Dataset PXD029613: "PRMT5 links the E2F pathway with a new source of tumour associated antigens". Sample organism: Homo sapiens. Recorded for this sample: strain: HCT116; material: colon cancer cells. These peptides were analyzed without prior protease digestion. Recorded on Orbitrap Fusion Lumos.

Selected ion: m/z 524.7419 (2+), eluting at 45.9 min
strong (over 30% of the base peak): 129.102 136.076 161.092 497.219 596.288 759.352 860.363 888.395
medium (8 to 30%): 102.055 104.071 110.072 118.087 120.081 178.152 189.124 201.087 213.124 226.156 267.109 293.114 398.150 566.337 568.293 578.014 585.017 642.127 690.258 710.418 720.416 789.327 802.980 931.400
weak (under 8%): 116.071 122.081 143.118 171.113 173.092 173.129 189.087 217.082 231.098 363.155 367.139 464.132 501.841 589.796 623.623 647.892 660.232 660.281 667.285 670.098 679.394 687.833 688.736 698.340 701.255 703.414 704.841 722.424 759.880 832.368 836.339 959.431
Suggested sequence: HEMVVYEAA
P(correct): 0.99
Not ruled out: n/a
Precursor error: -0.3 ppm | Matched intensity: 42% | Bond coverage: 7 of 8 | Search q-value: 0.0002 | Species: Homo sapiens | Neutral mass: 1047.469 Da | Stretches of unproven order: H1-E2
Ion assignments:
y2 161.092
b2 267.109
b3 398.150
b4 497.219
b5 596.288
b6 759.352
b7 888.395
b8 959.431
a5 568.293
immonium E 102.055
immonium H 110.072
immonium Y 136.076